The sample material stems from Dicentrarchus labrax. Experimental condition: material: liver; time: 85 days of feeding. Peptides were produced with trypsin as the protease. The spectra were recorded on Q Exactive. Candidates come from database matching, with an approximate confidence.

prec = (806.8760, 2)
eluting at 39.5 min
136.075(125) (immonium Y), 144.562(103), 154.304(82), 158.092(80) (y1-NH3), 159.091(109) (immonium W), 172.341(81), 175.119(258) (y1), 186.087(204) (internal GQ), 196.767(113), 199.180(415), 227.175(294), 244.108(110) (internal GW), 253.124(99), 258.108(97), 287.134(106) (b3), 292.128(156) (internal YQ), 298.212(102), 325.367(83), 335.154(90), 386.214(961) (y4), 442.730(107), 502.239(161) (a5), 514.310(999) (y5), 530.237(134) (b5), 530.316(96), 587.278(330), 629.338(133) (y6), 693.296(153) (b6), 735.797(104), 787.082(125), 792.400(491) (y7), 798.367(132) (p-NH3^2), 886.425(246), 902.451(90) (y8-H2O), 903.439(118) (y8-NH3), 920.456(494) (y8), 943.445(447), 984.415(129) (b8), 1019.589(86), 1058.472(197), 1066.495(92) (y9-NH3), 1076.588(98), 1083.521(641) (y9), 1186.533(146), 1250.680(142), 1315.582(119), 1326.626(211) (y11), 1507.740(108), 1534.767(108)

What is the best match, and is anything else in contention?
TGQGWYQYDKPGGR (99%)

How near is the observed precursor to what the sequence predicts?
m/z (calc) = 806.8788; error = -3.4 ppm.

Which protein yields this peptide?
Peroxisomal bifunctional enzyme (ehhadh, A0A8C4NT06), residues 571 to 584.

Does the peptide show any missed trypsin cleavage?
Zero.